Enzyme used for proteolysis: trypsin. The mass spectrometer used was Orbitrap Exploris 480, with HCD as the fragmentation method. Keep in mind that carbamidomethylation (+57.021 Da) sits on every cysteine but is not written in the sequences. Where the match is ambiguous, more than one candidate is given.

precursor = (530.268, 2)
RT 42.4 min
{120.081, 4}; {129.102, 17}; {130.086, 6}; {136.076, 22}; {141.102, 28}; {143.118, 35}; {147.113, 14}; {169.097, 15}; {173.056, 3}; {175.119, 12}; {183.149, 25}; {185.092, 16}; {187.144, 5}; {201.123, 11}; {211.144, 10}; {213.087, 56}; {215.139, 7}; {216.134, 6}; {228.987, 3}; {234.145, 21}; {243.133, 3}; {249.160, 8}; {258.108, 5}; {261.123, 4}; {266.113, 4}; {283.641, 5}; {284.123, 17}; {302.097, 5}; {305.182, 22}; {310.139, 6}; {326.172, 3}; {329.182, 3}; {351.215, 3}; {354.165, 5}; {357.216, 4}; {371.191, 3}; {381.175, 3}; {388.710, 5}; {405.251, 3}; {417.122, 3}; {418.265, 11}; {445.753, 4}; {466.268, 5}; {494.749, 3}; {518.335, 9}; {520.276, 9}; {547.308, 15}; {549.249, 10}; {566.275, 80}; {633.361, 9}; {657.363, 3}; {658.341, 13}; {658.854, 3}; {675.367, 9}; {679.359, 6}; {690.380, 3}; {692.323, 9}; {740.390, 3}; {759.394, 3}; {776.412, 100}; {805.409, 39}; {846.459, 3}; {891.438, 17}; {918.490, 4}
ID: APDPIPYMR, secure
Mods: none
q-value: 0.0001
Marked peaks:
175.119	y1
566.275	y4
283.641	y4^2+
679.359	y5
776.412	y6
388.710	y6^2+
891.438	y7
494.749	y8^2+
169.097	b2
284.123	b3
381.175	b4
549.249	y4-17
266.113	b3-18
141.102	a2
183.149	int(PI-28)
185.092	int(PD-28)
211.144	int(PI)
213.087	int(PD)
261.123	int(PY)
310.139	int(PDP)
326.172	int(DPI)
520.276	int(PDPIP)
136.076	imm Y